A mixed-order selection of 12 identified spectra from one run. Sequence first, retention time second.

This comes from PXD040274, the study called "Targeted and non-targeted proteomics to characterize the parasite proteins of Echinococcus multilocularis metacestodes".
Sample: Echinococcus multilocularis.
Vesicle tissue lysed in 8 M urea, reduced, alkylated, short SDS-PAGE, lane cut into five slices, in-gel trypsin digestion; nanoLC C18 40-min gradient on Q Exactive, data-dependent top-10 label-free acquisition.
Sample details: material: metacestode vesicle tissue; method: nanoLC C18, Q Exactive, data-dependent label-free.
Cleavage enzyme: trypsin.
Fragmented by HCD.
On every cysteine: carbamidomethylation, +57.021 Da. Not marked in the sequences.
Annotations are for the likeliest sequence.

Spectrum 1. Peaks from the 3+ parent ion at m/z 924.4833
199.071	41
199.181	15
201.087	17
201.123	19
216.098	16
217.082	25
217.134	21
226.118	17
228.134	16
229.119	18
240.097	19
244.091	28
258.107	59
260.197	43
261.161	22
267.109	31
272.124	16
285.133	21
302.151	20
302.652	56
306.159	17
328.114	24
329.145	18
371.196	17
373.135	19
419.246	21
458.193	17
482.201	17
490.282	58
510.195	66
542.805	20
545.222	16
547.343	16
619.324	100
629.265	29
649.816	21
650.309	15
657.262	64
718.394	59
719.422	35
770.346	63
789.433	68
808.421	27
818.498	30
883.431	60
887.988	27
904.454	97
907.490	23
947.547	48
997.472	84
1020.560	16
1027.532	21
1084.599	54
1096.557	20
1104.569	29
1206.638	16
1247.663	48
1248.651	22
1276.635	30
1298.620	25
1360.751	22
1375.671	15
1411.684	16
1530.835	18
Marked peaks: y2 +IK 260.197, y5 +SSL 547.343, y7 +TA 719.422, y8 +V 818.498, y9 +E 947.547, y10 +H 1084.599, y10++ 542.805, y11 +Y 1247.663, y12 +L 1360.751, y14 +GL 1530.835, y16++ +PF 887.988, b2 +NE 244.091, b3 +E 373.135, b4 +H 510.195, b5 +F 657.262, b6 +L 770.346, b7 +I 883.431, b8 +N 997.472, b11 +PFG 1298.620, b11++ 649.816, b12 +L 1411.684, b15-NH3++ 904.454, a2 216.098, a4 482.201, a5 629.265, int VT 201.123, int IN 228.134, int EV 229.119, int FL 261.161, int EH 267.109, int HF 285.133, int PFG 302.151
Peptide: NEEHFLINPFGLLYHEVTASSLIK
Certainty: 99%
tR = 49.5 min

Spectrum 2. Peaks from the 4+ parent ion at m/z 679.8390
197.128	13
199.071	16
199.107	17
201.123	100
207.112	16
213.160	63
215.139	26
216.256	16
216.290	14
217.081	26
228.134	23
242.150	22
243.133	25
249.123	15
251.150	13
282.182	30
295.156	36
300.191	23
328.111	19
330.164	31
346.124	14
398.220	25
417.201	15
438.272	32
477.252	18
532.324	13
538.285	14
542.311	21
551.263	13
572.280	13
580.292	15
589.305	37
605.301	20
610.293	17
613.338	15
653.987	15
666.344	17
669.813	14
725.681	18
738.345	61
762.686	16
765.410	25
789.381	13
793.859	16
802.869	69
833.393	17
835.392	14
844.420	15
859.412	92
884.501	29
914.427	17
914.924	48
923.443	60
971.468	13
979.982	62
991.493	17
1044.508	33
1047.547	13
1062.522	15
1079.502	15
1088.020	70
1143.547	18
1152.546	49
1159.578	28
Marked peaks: y4 589.305, y4++ 295.156, y10++ 605.301, y11++ +E 669.813, y12++ +H 738.345, y13++ +E 802.869, y14++ +I 859.412, y15++ +Q 923.443, y16++ +L 979.982, y17++ +E 1044.508, y18++ +S 1088.020, y18+++ 725.681, y19++ +E 1152.546, y21+++ +SL 835.392, b2 +LV 213.160, b3 +S 300.191, b5 +LE 542.311, y4-NH3 572.280, y13-H2O++ 793.859, y15-H2O++ 914.427, y15-NH3++ 914.924, y16-NH3++ 971.468, y18-NH3++ 1079.502, y19-H2O++ 1143.547, b3-H2O 282.182, b14-NH3++ 789.381, int ES-H2O 199.071, int SL 201.123, int LE-CO 215.139, int ES 217.081, int LQ 242.150, int LE 243.133, int ESE-H2O 328.111, int SLE 330.164, int ESE 346.124, int SLES 417.201
Peptide: LVSLESELQIEHESFASLDERER
Certainty: 99%
tR = 38.3 min

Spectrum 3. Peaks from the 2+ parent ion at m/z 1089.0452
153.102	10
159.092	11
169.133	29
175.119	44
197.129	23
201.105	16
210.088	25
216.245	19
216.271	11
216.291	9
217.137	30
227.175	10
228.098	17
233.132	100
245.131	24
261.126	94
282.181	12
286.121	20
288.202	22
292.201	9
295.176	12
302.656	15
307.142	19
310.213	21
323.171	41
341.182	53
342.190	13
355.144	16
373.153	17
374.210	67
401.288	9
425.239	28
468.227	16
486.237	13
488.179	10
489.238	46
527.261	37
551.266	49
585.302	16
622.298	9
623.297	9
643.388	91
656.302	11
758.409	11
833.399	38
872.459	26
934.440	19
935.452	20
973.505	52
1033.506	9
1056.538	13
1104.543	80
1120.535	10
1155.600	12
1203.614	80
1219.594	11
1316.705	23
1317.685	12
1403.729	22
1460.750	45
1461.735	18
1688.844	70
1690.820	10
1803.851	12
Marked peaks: y1 +R 175.119, y2 +L 288.202, y3 +I 401.288, y6 +GNA 643.388, y7 +D 758.409, y8 +N 872.459, y9 +T 973.505, y10 +M 1104.543, y11 +V 1203.614, y12 +I 1316.705, y13 +S 1403.729, y14 +G 1460.750, y16 +PM 1688.844, y17 +D 1803.851, b2 +M[+15.9949]L 261.126, b3 +L 374.210, b4 +D 489.238, b2-CH4SO 197.129, b3-CH4SO 310.213, b4-CH4SO 425.239, a2 233.132, int LL 227.175, int PMG 286.121, int PMGS 373.153, int PMGSI 486.237, int PMGSIV 585.302
Peptide: M[+15.9949]LLDPMGSIVMTNDGNAILR
Certainty: 99%
tR = 43.7 min

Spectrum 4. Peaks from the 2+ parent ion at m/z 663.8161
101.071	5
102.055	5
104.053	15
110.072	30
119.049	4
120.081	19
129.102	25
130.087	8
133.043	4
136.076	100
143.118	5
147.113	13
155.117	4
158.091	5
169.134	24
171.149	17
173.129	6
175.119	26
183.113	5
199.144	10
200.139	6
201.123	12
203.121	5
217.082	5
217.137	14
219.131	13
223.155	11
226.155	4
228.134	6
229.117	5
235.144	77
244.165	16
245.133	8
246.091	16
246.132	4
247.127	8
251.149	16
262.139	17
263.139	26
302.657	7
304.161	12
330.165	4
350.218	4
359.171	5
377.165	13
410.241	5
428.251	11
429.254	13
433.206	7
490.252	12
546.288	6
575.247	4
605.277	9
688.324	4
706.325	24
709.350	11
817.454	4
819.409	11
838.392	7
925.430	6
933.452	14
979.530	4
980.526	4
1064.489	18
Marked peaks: y1 +K 147.113, y2 +D 262.139, y3 +D 377.165, y4 +I 490.252, y5 +D 605.277, y6 +T 706.325, y7 +I 819.409, y8 +N 933.452, y9 +M 1064.489, b2 +YV 263.139, y1-H2O 129.102, y1-NH3 130.087, a2 235.144, int NI-CO 200.139, int DI-CO 201.123, int TD 217.082, int NI 228.134, int DI 229.117, int MN 246.091, int ITD 330.165, imm M 104.053, imm Y 136.076
Peptide: YVMNITDIDDK
Certainty: 99%
tR = 31.3 min

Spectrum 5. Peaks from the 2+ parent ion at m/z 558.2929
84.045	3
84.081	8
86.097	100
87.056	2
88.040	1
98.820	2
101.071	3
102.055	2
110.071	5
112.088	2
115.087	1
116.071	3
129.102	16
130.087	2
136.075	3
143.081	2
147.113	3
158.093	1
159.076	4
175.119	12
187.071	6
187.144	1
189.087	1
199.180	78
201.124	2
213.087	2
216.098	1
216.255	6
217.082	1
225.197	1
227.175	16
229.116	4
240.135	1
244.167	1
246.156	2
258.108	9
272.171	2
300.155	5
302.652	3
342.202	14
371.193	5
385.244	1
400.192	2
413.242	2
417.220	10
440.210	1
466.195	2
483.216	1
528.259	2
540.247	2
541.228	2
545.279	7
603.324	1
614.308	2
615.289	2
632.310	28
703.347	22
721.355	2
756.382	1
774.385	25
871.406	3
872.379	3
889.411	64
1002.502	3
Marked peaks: y1 +R 175.119, y2 +A 246.156, y4 +GN 417.220, y5 +Q 545.279, y6 +S 632.310, y7 +A 703.347, y8 +A 774.385, y9 +D 889.411, y10 +I 1002.502, b2 +LI 227.175, b3 +D 342.202, b4 +A 413.242, b8 756.382, y1-NH3 158.093, y4-NH3 400.192, y6-NH3 615.289, y9-H2O 871.406, y9-NH3 872.379, a2 199.180, a4 385.244, int AA-CO 115.087, int AA 143.081, int AS 159.076, int DA 187.071, int ID-CO 201.124, int SQ 216.098, int ID 229.116, int DAA 258.108, int IDA 300.155, int IDAA 371.193, imm Q-NH3 84.045, imm L/I 86.097, imm N 87.056, imm D 88.040, imm Q 101.071, imm R-NH3 112.088
Peptide: LIDAASQGNAR
Certainty: 99%
tR = 16.3 min

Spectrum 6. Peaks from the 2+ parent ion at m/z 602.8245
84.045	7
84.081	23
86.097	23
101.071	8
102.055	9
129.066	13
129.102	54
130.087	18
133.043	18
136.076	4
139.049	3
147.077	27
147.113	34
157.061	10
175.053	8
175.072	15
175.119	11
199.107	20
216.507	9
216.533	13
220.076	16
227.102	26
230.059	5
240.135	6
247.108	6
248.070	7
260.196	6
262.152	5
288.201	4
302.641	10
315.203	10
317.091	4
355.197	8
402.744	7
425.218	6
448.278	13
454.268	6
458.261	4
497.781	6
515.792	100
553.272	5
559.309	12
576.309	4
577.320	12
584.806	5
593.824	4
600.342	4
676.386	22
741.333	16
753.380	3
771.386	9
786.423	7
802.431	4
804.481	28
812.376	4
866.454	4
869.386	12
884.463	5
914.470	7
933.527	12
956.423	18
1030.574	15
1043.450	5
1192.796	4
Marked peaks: y1 +K 147.113, y2 +I 260.196, y4 +ST 448.278, y5 +E 577.320, y6 +V 676.386, y7 +K 804.481, y7++ 402.744, y8 +E 933.527, y9 +P 1030.574, y9++ 515.792, y10++ +S 559.309, b2 +SS 175.072, y1-H2O 129.102, y1-NH3 130.087, y8-H2O++ 458.261, b2-H2O 157.061, a2 147.077, p-H2O++ 593.824, int PE-CO 199.107, int PE 227.102, int PEK 355.197, int PEKV 454.268, imm E-H2O 84.045, imm K-NH3 84.081, imm L/I 86.097, imm E 102.055
Peptide: SSPEKVESTIK
Certainty: 99%
tR = 15.9 min

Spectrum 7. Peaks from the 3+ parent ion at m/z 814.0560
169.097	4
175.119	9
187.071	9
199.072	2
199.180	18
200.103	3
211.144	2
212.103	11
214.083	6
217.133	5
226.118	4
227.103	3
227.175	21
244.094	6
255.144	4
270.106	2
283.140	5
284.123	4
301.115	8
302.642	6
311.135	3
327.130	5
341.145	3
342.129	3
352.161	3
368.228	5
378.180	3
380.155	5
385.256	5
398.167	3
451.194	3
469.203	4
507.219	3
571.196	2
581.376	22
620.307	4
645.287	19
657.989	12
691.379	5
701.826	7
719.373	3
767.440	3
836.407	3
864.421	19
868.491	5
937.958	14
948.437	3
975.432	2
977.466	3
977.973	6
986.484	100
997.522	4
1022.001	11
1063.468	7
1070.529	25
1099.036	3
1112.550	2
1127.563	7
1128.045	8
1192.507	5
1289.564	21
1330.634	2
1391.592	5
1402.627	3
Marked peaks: y1 +R 175.119, y3 +PI 385.256, y5 +PV 581.376, y7 +GE 767.440, y8 +T 868.491, y9 +E 997.522, y10 +D 1112.550, y12++ +LR 691.379, y15++ +GCE 864.421, y16++ +F 937.958, y17++ +P 986.484, y18++ +A 1022.001, y19++ +P 1070.529, y20++ +G 1099.036, b2 +DA 187.071, b3 +G 244.094, b4 +G 301.115, b5 +P 398.167, b6 +A 469.203, y3-NH3 368.228, y17-NH3++ 977.973, b5-H2O 380.155, b6-H2O 451.194, int PA 169.097, int PI 211.144, int GGP 212.103, int GPA 226.118, int EP 227.103, int AGGP 283.140, int GEP 284.123
Peptide: DAGGPAPFGCELRDETGEPVPIR
Certainty: 99%
Another precursor seems to contribute: LILPEDNDVLECAK, charge 2, m/z 814.91; its peaks: b2 227.175, y3 378.180, y4 507.219, y5 620.307, y6 719.373, y9 1063.468, y11 1289.564
tR = 34.5 min

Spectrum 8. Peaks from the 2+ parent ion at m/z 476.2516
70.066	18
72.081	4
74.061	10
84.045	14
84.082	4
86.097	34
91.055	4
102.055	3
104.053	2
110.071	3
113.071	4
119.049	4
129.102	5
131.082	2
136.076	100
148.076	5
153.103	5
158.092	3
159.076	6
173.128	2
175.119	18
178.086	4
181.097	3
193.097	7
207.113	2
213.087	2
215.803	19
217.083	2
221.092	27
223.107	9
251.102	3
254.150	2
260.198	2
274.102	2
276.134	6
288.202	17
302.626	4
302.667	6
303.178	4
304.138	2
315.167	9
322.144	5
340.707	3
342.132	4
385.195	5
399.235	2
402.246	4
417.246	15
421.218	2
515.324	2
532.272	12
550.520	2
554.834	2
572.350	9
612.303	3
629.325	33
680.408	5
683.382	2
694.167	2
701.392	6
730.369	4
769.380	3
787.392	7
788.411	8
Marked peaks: y1 +R 175.119, y3 +GA 303.178, y4 +V 402.246, y5 +L 515.324, y6 +G 572.350, y7 +E 701.392, y8 +S 788.411, b2 +YS 251.102, y1-NH3 158.092, y7-H2O 683.382, a2 223.107, int SEG 274.102, imm V 72.081, imm E-H2O 84.045, imm L/I 86.097, imm E 102.055, imm Y 136.076
Peptide: YSEGLVGAR
Certainty: 90%
Another precursor seems to contribute: YGTPDELR, charge 2, m/z 475.73; its peaks: b2 221.092, y2 288.202, y3 417.246, y4 532.272, y5 629.325, y6 730.369, y7 787.392
tR = 19.7 min

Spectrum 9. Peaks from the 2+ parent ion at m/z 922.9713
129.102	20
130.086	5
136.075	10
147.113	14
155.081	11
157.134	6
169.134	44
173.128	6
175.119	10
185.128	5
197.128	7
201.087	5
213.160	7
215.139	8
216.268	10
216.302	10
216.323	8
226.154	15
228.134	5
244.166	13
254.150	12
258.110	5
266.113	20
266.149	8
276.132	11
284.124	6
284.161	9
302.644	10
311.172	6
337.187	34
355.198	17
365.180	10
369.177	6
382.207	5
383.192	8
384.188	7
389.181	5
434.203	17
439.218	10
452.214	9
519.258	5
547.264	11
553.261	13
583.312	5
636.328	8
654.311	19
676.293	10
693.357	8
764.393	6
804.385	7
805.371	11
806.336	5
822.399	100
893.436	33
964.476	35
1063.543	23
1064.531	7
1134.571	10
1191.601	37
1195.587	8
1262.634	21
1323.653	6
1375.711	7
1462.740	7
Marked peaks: y1 +K 147.113, y3 +YE 439.218, y4 +N 553.261, y5 +T 654.311, y7 +PA 822.399, y8 +A 893.436, y9 +A 964.476, y10 +V 1063.543, y11 +A 1134.571, y12 +G 1191.601, y13 +A 1262.634, y14 +L 1375.711, y15 +S 1462.740, b3 +EGP 284.124, b4 +V 383.192, b6 +SL 583.312, y1-H2O 129.102, y1-NH3 130.086, y7-H2O 804.385, y7-NH3 805.371, b3-H2O 266.113, b4-H2O 365.180, b5-H2O 452.214, b7-H2O 636.328, b8-H2O 693.357, b9-H2O 764.393, a4 355.198, int GP 155.081, int LA-CO 157.134, int PV-CO 169.134, int LA 185.128, int PV 197.128, int GAV 228.134, int GPV 254.150, int PVS-H2O 266.149, int PVS 284.161, int AAPA 311.172, int PATN 384.188, int PATNYE 676.293, imm Y 136.075
Peptide: EGPVSLAGAVAAPATNYEK
Certainty: 99%
tR = 32.3 min

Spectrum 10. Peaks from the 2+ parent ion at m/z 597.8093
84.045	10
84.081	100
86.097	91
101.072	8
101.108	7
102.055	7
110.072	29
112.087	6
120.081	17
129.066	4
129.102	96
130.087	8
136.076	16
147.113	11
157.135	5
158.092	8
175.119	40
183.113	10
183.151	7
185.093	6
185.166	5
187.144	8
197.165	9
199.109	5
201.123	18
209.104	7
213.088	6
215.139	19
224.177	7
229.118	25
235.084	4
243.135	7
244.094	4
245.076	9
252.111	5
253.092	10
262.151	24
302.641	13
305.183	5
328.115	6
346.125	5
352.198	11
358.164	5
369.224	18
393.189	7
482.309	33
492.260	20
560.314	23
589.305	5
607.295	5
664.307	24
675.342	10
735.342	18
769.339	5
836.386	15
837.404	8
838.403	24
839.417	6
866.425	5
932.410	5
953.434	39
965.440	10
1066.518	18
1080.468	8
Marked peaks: y1 +R 175.119, y5 560.314, y6 +D 675.342, y7 +Y 838.403, y8 +D 953.434, y9 +L 1066.518, y1-NH3 158.092, b2-H2O 224.177, a1 101.108, imm K-NH3 84.081, imm L/I 86.097, imm R-NH3 112.087, imm Y 136.076
Peptide: KLDYDLNSAR
Certainty: 99%
tR = 20.9 min

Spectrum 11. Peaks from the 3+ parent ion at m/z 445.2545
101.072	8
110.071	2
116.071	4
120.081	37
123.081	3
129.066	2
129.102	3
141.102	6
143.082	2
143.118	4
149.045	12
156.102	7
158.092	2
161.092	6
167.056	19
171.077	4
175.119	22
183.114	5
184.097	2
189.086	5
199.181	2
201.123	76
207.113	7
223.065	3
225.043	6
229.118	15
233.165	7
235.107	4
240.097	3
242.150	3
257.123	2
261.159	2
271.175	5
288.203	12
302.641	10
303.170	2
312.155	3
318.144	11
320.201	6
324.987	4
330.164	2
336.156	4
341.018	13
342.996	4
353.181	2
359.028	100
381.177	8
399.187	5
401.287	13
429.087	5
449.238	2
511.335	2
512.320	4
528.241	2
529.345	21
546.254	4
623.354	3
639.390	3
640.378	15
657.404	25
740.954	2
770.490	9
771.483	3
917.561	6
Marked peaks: y1 +R 175.119, y2 +L 288.203, y3 +L 401.287, y4 +Q 529.345, y5 +Q 657.404, y6 +I 770.490, y7 +F 917.561, b2 +DI 229.118, b3 +T 330.164, y1-NH3 158.092, y2-NH3 271.175, y4-H2O 511.335, y4-NH3 512.320, y5-NH3 640.378, b3-H2O 312.155, b4-H2O 399.187, b5-H2O 546.254, a2 201.123, int TS-CO 161.092, int TS-H2O 171.077, int TS 189.086, int SF-CO 207.113, int FI-CO 233.165, int SF 235.107, int IQ 242.150, int QQ 257.123, int FI 261.159, int TSF-H2O 318.144, int TSF 336.156, int ITSF 449.238, imm Q 101.072, imm F 120.081
Peptide: DITSFIQQLLR
Certainty: 99%
tR = 52.0 min

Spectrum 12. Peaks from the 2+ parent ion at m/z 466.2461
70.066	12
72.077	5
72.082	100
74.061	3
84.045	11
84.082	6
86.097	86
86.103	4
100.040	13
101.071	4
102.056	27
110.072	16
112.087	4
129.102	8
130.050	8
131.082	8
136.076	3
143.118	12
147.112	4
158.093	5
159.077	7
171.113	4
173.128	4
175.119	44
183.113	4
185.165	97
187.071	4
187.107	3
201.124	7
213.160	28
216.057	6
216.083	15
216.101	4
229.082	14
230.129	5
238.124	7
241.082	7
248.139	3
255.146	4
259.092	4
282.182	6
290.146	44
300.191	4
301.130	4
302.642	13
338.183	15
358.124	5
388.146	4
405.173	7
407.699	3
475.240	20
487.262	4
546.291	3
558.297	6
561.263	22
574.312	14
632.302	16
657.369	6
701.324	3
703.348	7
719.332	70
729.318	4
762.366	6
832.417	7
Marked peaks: y1 +R 175.119, y2 +D 290.146, y3 +D 405.173, y5 +GV 561.263, y6 +A 632.302, y7 +S 719.332, y8 +L 832.417, b2 +VL 213.160, b3 +S 300.191, y1-NH3 158.093, y3-NH3 388.146, y7-H2O 701.324, b3-H2O 282.182, a2 185.165, int SA-CO 131.082, int SA 159.077, int LS-CO 173.128, int LS-H2O 183.113, int LS 201.124, imm V 72.082, imm L/I 86.097, imm R-NH3 112.087
Peptide: VLSAGVDDR
Certainty: 99%
tR = 17.3 min